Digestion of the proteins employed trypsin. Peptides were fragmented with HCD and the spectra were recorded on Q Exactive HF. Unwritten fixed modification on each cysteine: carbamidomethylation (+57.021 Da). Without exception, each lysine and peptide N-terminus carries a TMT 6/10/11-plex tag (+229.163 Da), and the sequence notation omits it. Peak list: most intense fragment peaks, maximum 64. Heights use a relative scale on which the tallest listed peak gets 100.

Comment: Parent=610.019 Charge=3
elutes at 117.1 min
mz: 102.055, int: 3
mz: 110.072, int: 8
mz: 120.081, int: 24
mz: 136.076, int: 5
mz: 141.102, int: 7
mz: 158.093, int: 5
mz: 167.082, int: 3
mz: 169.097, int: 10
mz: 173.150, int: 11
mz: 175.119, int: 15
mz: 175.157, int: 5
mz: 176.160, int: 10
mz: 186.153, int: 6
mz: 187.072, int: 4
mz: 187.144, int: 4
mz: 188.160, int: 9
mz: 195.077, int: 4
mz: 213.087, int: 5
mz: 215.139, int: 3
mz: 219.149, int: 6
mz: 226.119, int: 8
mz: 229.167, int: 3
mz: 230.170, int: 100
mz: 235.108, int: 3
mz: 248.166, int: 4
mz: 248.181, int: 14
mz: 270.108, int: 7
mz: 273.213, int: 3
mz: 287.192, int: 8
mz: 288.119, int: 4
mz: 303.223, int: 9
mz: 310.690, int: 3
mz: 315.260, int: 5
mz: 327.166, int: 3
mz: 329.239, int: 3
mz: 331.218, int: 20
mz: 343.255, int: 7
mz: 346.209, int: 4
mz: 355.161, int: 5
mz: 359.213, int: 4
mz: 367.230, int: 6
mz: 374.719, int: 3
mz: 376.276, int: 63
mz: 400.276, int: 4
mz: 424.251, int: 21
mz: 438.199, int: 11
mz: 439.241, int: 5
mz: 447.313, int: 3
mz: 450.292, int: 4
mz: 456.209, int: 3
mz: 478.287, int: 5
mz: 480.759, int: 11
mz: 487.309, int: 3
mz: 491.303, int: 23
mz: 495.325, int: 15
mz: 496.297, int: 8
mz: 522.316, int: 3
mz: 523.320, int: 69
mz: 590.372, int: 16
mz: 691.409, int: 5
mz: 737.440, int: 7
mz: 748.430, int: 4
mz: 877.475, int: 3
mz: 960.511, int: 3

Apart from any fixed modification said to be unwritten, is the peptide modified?
No, nothing to report.

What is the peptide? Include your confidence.
HGVPAGETLFVDK (almost certain, 99%)

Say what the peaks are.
[(376.28, "y1"), (491.30, "y2"), (590.37, "y3"), (737.44, "y4"), (367.23, "b1"), (424.25, "b2"), (523.32, "b3"), (310.69, "b4²⁺"), (691.41, "b5"), (346.21, "b5²⁺"), (748.43, "b6"), (374.72, "b6²⁺"), (877.48, "b7"), (439.24, "b7²⁺"), (960.51, "b8-H2O"), (480.76, "b8-H2O²⁺"), (495.33, "a3"), (141.10, "internal PA-CO"), (169.10, "internal PA"), (187.07, "internal GE"), (187.14, "internal TL-CO"), (215.14, "internal TL"), (226.12, "internal PAG"), (270.11, "internal GET-H2O"), (288.12, "internal GET"), (355.16, "internal PAGE"), (456.21, "internal PAGET"), (102.06, "imm E"), (110.07, "imm H"), (120.08, "imm F"), (230.17, "cleaved tag")]

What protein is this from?
RRM domain-containing protein (EHUX00137_LOCUS34854, A0A7S3TA75), residues 18 to 30; number of other genes with the same peptide: 1.

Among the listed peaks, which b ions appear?
b1, b2, b3, b4, b5, b6 and b7.